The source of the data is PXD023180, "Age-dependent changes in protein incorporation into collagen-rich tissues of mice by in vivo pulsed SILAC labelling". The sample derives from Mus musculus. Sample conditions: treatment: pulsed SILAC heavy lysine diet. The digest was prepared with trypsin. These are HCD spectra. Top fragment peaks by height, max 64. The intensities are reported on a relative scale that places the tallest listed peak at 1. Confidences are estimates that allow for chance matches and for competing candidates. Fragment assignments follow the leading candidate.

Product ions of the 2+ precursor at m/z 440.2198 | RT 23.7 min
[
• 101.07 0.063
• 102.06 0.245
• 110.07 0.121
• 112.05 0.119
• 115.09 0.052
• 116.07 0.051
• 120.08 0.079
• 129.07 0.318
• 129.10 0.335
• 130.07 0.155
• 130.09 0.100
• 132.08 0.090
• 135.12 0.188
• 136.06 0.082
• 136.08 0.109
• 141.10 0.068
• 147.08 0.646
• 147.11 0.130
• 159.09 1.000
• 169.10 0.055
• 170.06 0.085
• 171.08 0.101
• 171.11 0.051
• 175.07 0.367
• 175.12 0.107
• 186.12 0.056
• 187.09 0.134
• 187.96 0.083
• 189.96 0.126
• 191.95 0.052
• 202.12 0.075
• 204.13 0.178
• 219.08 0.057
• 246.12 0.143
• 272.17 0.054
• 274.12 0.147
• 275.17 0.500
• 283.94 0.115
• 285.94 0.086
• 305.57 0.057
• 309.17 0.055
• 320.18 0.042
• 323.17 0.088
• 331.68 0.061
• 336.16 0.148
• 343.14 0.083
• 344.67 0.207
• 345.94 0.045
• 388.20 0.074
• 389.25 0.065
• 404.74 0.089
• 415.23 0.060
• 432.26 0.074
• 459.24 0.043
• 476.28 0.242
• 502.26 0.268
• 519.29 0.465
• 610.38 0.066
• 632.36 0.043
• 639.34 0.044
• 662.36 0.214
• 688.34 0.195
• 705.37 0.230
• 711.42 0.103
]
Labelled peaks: 101.07 = internal-AG-CO, 129.07 = internal-AG, 129.10 = y(1)-H2O, 130.09 = y(1)-NH3, 147.08 = a(2), 147.11 = y(1), 159.09 = immonium W, 175.07 = b(2), 186.12 = y(2)-H2O, 204.13 = y(2), 246.12 = internal-SW-CO, 274.12 = internal-SW, 275.17 = y(3), 343.14 = b(3)-H2O, 344.67 = y(6)-NH3++, 415.23 = y(4)-NH3, 432.26 = y(4), 502.26 = y(5)-NH3, 519.29 = y(5), 688.34 = y(6)-NH3, 705.37 = y(6)
Peptide: SSWSR[Deamidated]AGK, 0.90
Mods: citrullination on R5 | Elemental formula: C37H58N12O13 | Explained intensity: 58% | Backbone bonds with an ion: 6 of 7 | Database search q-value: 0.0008